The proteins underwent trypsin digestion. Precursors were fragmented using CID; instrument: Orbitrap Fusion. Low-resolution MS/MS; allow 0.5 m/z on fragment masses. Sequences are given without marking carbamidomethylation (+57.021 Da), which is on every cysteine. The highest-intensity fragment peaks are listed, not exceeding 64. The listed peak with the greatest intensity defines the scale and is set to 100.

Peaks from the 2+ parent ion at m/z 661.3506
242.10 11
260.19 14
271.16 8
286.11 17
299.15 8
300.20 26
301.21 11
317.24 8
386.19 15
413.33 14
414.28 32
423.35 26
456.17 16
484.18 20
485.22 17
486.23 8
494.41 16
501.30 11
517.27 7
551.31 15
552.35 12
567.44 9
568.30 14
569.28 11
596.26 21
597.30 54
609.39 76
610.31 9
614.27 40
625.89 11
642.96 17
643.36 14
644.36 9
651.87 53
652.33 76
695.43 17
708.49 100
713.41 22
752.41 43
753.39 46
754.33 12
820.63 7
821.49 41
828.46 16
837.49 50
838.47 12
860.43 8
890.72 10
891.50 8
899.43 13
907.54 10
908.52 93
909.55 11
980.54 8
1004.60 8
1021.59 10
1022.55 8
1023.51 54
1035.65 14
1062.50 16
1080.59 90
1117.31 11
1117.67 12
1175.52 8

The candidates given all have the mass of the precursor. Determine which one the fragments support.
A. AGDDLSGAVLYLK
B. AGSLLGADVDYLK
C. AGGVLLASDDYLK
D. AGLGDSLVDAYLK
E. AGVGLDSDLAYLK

D. Ion types: b and y; matched: 7 for A, 8 for B, 8 for C, 21 for D and 9 for E.

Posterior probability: 99%
Peak assignments:
| m/z | ion |
|---|---|
| 242.10 | b3 |
| 260.19 | y2 |
| 271.16 | a4 |
| 299.15 | b4 |
| 386.19 | a5 |
| 414.28 | b5 |
| 423.35 | y3 |
| 494.41 | y4 |
| 501.30 | b6 |
| 596.26 | b7-H2O |
| 597.30 | y11 2+ |
| 609.39 | y5 |
| 610.31 | y5 M+1 |
| 614.27 | b7 |
| 625.89 | y12 2+ |
| 652.33 | prec-H2O 2+ |
| 695.43 | b8-H2O |
| 708.49 | y6 |
| 713.41 | b8 |
| 821.49 | y7 |
| 828.46 | b9 |
| 899.43 | b10 |
| 908.52 | y8 |
| 909.55 | y8 M+1 |
| 1023.51 | y9 |
| 1062.50 | b11 |
| 1080.59 | y10 |
| 1175.52 | b12 |